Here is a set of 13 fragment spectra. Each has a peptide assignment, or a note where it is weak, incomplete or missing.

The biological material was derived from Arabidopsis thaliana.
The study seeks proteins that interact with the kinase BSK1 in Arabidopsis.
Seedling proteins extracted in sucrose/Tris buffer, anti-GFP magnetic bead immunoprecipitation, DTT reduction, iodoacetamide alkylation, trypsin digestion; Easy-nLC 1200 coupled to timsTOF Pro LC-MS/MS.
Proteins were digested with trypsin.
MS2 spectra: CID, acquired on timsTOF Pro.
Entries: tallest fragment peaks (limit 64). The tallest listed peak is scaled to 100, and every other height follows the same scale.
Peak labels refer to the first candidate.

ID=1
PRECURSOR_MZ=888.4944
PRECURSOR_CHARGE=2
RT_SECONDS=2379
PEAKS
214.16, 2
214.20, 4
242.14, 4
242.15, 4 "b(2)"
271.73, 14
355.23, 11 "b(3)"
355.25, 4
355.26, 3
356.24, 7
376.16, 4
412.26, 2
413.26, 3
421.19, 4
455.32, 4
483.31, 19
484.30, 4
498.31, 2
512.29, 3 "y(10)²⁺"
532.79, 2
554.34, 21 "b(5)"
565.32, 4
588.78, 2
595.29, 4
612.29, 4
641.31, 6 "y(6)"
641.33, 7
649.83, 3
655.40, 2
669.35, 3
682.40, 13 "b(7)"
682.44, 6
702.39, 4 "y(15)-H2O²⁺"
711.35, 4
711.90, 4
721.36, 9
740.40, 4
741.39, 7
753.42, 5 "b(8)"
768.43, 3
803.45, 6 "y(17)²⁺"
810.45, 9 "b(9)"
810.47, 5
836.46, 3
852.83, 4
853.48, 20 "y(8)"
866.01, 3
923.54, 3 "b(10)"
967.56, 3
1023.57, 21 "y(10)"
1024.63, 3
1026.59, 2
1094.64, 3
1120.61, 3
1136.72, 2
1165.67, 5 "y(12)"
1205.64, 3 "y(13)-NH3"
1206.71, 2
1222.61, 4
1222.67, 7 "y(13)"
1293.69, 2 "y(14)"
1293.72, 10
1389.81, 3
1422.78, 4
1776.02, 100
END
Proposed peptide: (+57.02)-IAIQAGAAGIIVSNHGAR 90%
Molecular formula: C76H130N26O23
Explained intensity: 32%
Observed mass: 1774.974 Da

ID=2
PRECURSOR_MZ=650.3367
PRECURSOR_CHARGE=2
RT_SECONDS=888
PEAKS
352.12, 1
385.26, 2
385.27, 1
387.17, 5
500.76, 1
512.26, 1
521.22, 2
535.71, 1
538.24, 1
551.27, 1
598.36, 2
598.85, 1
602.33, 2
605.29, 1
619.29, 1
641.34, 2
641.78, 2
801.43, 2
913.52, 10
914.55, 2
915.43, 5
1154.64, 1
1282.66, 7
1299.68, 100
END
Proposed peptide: unknown
Observed mass: 1298.659 Da

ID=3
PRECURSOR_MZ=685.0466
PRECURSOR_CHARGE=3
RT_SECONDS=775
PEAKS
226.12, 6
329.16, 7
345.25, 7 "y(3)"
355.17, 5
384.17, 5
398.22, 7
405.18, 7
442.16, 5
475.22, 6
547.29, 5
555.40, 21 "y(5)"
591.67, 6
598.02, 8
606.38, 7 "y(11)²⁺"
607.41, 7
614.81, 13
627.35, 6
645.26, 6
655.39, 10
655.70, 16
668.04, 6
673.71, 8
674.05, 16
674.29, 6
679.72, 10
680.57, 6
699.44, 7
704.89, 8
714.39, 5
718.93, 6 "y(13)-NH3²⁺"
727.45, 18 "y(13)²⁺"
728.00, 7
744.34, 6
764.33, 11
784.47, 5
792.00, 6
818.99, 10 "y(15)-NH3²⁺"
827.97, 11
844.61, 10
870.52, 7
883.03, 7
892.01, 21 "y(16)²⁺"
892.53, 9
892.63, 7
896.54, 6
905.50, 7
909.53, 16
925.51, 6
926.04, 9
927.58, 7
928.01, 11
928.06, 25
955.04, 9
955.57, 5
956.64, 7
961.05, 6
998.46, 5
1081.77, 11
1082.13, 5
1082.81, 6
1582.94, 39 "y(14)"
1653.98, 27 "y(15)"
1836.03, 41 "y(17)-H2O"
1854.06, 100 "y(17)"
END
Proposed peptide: AQAEAEGK(+57.02)PSESKKPIVVK 30%; or anything else 70%
Observed mass: 2052.118 Da

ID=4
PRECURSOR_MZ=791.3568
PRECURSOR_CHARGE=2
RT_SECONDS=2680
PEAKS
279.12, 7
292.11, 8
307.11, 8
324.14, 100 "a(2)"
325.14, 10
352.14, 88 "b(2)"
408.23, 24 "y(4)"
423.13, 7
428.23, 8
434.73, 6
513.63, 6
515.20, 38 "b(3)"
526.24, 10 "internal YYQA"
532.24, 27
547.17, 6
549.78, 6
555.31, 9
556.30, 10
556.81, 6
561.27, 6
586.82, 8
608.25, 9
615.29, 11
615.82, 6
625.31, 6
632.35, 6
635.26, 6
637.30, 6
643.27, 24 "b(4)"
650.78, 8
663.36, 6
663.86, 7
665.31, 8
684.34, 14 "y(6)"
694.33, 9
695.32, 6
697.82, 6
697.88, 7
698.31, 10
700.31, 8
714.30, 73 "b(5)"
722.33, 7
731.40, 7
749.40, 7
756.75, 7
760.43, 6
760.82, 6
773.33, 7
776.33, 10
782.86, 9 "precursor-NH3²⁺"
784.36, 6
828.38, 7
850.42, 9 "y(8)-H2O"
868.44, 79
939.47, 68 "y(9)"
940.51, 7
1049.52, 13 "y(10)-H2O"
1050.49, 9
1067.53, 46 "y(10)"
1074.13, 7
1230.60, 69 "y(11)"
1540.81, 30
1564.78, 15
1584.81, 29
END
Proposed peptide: (+57.02)-MYYQAPSEFGFGK 35%; or anything else 65%
Observed mass: 1580.699 Da

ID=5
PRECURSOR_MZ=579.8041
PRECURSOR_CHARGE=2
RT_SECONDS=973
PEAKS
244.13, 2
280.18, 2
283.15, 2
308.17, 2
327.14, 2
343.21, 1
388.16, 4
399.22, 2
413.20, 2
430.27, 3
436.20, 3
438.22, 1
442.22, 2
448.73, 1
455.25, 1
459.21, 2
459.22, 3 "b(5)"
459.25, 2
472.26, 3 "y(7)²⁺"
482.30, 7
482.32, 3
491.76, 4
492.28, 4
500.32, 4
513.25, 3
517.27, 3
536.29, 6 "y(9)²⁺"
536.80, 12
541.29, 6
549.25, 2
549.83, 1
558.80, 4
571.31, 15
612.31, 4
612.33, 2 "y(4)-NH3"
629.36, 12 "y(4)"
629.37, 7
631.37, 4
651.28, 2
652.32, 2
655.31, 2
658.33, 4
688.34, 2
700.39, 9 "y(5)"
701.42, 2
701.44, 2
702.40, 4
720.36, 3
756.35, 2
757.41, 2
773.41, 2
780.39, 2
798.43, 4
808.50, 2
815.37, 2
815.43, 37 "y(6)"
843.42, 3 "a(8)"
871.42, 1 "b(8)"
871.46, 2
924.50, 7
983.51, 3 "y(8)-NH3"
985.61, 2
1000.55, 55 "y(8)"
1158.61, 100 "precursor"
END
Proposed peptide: SAGKDAFH(+57.02)LR 70%; or anything else 30%
Observed mass: 1157.594 Da

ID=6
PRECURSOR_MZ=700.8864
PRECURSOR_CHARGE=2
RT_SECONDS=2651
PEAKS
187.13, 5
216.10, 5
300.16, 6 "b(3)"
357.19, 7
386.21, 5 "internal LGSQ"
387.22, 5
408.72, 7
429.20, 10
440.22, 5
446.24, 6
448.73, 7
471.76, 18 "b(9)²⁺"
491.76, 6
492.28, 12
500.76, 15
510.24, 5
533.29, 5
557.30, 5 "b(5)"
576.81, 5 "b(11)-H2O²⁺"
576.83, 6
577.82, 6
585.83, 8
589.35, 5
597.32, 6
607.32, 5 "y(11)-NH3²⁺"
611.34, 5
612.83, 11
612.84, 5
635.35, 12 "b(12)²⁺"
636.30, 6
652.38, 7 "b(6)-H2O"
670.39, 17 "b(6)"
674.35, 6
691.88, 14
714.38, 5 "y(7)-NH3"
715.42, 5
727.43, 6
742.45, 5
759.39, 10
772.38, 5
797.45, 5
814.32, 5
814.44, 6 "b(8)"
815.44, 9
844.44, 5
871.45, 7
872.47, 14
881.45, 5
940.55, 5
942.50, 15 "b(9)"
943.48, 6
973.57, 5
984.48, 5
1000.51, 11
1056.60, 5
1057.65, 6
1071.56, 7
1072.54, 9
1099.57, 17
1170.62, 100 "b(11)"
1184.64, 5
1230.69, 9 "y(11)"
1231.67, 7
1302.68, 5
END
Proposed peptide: VAEEKLGSQLDVL 99%
Molecular formula: C61H105N15O22
Explained intensity: 38%
Observed mass: 1399.758 Da

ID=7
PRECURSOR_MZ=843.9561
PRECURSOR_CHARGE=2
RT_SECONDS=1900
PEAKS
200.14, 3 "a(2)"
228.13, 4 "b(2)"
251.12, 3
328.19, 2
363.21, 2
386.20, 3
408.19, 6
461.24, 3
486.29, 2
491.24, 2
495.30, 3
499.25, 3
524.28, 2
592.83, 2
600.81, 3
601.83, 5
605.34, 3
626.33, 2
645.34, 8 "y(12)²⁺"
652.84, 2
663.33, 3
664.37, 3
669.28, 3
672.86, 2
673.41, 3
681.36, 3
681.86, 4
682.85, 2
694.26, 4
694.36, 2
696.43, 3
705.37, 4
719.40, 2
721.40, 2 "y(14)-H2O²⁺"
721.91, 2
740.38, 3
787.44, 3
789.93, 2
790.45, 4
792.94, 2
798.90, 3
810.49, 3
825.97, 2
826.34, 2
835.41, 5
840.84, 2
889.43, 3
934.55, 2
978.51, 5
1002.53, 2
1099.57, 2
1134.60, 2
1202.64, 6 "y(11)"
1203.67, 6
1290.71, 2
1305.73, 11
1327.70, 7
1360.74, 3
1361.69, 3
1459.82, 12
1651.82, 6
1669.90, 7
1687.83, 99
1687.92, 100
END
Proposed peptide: (+57.02)-GLVASPDGTKVLETSR 35%; or anything else 65%
Observed mass: 1685.898 Da

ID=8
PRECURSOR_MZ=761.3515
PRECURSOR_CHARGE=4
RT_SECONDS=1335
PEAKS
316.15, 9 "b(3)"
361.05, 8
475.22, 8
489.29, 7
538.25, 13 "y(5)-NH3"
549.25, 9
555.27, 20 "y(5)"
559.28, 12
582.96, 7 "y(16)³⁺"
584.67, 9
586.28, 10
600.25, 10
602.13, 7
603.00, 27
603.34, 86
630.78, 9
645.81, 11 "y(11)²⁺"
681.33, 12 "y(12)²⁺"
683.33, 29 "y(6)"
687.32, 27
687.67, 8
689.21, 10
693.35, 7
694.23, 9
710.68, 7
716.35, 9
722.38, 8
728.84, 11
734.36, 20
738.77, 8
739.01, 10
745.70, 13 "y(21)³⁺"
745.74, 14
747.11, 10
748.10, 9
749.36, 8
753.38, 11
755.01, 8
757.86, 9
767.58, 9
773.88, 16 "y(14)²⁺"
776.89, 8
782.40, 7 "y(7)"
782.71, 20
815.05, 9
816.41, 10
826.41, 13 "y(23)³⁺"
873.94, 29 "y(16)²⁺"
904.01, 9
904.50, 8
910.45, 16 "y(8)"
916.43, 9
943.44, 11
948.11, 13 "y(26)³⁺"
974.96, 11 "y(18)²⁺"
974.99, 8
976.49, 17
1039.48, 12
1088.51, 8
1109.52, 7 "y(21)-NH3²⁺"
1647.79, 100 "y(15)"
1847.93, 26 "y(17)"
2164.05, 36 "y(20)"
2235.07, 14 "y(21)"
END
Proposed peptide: SLDSYNQASQTTVTGQAHDQQVQN(+0.98)GHAR 75%; or anything else 25%
Observed mass: 3041.377 Da

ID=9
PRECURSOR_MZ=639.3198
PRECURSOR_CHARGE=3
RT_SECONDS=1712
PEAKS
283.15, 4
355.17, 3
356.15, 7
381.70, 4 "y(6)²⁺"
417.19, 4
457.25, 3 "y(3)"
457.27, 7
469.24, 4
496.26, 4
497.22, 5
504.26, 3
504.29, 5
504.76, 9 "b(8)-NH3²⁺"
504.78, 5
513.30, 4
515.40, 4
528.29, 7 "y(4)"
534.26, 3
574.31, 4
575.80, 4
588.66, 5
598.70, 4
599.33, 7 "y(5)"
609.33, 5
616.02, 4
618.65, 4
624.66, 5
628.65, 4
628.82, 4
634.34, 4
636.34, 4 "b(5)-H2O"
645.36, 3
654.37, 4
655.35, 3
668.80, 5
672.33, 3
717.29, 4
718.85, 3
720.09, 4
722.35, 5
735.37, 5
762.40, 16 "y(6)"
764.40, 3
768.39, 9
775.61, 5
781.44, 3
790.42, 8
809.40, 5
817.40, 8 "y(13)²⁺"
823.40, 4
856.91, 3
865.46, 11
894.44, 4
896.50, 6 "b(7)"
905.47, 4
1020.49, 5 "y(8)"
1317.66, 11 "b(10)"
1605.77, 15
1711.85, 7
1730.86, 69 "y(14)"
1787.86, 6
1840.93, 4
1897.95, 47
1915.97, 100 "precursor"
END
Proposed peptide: K(+57.02)PEEINKEEYAAFYK 15%; or (+57.02)-KPEEINKEEYAAFYK 15%; or anything else 70%
Positional isomers that this scan does not fully resolve.
Observed mass: 1914.938 Da

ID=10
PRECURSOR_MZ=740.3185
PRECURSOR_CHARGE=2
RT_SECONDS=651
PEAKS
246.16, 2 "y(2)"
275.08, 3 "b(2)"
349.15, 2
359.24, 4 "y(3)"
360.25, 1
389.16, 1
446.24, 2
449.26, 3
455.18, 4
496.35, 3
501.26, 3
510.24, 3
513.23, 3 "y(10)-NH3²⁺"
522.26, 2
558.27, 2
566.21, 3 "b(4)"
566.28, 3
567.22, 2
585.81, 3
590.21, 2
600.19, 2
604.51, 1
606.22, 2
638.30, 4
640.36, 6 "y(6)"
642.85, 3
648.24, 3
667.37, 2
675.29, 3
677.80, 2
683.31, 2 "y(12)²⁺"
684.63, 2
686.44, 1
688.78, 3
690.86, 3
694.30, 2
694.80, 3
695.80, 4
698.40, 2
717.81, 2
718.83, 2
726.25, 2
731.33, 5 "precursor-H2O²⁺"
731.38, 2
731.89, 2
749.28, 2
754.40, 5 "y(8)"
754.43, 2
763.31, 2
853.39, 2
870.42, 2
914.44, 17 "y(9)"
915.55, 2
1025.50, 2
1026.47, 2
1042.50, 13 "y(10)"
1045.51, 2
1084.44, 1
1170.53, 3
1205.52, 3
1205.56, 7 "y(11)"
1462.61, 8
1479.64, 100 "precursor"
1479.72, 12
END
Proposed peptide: (+57.02)-GC(+57.02)YQC(+57.02)GGSGHLAR 85%; or anything else 15%
Molecular formula: C58H90N22O20S2
Explained intensity: 56%
Observed mass: 1478.622 Da

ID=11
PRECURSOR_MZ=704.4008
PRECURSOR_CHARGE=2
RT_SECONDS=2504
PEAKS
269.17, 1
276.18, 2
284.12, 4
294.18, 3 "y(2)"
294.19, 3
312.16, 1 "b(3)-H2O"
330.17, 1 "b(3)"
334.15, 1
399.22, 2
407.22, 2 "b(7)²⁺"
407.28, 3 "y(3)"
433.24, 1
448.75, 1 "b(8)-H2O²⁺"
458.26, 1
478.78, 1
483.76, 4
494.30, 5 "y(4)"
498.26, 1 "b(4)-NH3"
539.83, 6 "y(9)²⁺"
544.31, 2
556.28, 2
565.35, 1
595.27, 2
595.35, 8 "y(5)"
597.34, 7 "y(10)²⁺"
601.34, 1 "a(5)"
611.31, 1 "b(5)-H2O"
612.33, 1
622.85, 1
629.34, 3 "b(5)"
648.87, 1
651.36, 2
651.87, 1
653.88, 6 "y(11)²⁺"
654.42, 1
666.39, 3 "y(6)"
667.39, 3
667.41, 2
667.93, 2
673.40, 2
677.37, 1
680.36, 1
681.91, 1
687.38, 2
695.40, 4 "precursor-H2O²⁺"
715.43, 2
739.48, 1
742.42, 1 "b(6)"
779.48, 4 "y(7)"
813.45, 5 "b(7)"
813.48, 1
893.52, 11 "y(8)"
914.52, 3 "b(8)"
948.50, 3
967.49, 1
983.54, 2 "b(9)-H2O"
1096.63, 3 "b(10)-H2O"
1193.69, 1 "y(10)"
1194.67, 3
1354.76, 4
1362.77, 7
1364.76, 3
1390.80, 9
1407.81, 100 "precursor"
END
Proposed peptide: TLDK(+57.02)NLATSLFK 75%; or anything else 25%
Observed mass: 1406.787 Da

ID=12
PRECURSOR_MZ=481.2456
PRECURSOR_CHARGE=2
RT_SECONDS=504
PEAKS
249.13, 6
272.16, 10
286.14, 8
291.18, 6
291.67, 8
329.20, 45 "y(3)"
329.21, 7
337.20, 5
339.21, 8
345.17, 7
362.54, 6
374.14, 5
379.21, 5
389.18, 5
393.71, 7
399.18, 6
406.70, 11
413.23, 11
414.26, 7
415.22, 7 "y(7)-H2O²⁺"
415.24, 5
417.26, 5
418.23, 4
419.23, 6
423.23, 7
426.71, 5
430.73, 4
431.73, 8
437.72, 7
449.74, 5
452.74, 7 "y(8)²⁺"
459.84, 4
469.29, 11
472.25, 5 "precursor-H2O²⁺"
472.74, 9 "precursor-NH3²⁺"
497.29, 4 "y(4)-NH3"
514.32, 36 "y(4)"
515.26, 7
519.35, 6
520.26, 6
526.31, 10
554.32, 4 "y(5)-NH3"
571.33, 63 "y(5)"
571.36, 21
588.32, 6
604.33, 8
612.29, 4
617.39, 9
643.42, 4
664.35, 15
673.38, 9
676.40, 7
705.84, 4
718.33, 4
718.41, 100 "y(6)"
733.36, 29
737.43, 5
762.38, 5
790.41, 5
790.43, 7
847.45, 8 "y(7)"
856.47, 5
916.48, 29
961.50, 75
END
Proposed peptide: GGEFGK(+57.02)GPR 75%; or anything else 25%
Observed mass: 960.477 Da

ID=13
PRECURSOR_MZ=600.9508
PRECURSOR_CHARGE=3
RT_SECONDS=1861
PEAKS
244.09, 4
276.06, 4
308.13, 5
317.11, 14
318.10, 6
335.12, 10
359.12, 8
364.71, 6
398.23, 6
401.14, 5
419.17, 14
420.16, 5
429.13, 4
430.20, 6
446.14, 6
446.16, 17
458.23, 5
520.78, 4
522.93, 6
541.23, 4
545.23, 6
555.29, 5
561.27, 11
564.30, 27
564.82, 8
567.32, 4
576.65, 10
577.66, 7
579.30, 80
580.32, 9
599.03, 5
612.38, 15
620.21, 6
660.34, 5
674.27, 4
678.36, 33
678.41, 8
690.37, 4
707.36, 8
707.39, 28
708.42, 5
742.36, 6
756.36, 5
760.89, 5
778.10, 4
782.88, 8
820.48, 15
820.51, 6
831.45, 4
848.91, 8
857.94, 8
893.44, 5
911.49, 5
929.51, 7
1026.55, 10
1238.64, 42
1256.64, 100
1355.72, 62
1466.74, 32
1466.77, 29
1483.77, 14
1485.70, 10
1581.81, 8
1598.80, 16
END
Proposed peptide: no reliable match
Observed mass: 1799.831 Da